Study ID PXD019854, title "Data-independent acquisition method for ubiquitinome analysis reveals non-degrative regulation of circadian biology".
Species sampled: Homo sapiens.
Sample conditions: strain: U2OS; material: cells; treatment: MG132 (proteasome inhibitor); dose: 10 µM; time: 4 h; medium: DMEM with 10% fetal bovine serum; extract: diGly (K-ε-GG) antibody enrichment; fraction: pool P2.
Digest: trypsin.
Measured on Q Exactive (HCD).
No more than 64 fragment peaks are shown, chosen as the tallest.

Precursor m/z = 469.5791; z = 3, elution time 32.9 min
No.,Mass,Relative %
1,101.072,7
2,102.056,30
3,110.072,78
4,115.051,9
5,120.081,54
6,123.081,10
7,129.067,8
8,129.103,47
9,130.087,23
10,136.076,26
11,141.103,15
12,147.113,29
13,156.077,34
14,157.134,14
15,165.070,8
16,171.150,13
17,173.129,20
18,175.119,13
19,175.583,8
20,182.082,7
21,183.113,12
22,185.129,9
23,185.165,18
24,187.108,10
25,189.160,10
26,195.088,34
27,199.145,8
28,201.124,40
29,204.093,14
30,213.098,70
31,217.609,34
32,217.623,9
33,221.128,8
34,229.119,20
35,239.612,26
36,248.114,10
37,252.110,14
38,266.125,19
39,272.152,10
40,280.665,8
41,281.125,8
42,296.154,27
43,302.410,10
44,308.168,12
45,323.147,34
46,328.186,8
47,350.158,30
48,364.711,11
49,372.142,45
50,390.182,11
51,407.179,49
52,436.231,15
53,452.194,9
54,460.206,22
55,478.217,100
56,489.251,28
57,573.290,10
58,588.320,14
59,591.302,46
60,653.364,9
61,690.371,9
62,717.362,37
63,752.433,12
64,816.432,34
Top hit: M(ox)K(gg)VVEVLAGHGH, 99%
Elemental formula: C60H99N19O18S | Theoretical neutral mass: 1405.7136 Da | Intensity explained: 63% | Protein's organism: Homo sapiens | Neutral mass: 1405.715 Da | Order taken from the database: M1-K2
Interpreted peaks: 156.077 -> y_1, 213.098 -> y_2, 350.158 -> y_3, 175.583 -> y_3^2, 407.179 -> y_4, 204.093 -> y_4^2, 478.217 -> y_5, 239.612 -> y_5^2, 591.302 -> y_6, 296.154 -> y_6^2, 690.371 -> y_7, 390.182 -> b_2, 489.251 -> b_3, 588.320 -> b_4, 717.362 -> b_5, 816.432 -> b_6, 195.088 -> y_2-18, 653.364 -> b_5-64, 752.433 -> b_6-64, 101.072 -> internal-AG-28, 129.067 -> internal-AG, 157.134 -> internal-LA-28, 171.150 -> internal-VV-28, 185.129 -> internal-LA, 199.145 -> internal-VV, 201.124 -> internal-VE-28, 229.119 -> internal-VE, 252.110 -> internal-GHG, 266.125 -> internal-AGH, 323.147 -> internal-AGHG, 328.186 -> internal-VVE, 102.056 -> E immonium, 110.072 -> H immonium